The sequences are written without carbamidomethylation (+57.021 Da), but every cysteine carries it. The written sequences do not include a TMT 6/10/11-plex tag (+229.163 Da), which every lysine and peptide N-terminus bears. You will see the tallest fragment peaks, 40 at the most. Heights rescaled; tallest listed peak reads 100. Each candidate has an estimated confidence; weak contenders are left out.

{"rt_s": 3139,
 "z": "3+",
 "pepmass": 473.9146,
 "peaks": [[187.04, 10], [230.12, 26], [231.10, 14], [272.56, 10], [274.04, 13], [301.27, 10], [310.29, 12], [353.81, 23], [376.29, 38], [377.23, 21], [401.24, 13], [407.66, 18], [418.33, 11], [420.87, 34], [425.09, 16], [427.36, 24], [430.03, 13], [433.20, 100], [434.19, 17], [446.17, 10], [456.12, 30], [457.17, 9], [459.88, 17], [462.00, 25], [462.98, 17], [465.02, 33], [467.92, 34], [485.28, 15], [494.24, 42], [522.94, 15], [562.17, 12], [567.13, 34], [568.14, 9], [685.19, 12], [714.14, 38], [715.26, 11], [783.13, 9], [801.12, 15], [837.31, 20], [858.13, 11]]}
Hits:
1. S(ph)AVFSGEGK (confident, 98%)
Calculated monoisotopic mass: 1418.7212 Da | Mass error: +0.5 ppm | Intensity explained: 57% | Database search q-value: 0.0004 | Taxon: Mus musculus | Precursor neutral mass: 1418.722 Da
Peak annotations: 310.29 -> y4²⁺, 353.81 -> y5²⁺, 376.29 -> y1, 401.24 -> b5²⁺, 420.87 -> b6-H2O²⁺, 427.36 -> y6²⁺, 430.03 -> b6²⁺, 433.20 -> y2, 434.19 -> y2+i, 485.28 -> b7-H2O²⁺, 494.24 -> b7²⁺, 522.94 -> b8²⁺, 562.17 -> y3, 567.13 -> b3, 568.14 -> b3+i, 714.14 -> b4, 715.26 -> b4+i, 801.12 -> b5, 858.13 -> b6

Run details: Taxonomy: Mus musculus. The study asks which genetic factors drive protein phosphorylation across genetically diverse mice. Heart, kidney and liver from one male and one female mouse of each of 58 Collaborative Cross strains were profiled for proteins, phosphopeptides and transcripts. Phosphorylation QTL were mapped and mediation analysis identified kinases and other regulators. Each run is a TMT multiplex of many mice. Conditions of this sample: strain: Collaborative Cross strains (mixed in multiplex); material: liver; treatment: fasted 6 hours; extract: Fe-NTA phosphopeptide enrichment; multiplexed samples: male and female mice of 58 Collaborative Cross strains plus pooled reference. Protease used: trypsin. Precursors were fragmented using CID. Low-resolution MS/MS; allow 0.5 m/z on fragment masses.